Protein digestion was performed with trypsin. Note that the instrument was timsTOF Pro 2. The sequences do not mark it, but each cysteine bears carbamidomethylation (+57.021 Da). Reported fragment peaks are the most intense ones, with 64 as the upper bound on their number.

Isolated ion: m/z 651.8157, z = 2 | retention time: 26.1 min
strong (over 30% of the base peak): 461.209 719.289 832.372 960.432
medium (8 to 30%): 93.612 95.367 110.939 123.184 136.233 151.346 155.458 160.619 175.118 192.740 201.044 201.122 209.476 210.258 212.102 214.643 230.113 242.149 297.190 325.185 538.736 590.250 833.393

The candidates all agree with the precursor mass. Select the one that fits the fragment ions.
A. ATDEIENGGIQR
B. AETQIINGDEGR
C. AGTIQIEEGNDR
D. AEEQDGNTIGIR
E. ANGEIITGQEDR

Choice C, AGTIQIEEGNDR. b and y ions that find a matching peak: 1 for A, 1 for B, 7 for C, 1 for D and 1 for E.

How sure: 0.99
Identified fragments: 175.12 (y1), 461.21 (y4), 590.25 (y5), 719.29 (y6), 832.37 (y7), 960.43 (y8), 230.11 (b3), 212.10 (b3-H2O), 325.19 (b4-H2O), 242.15 (int(IQ))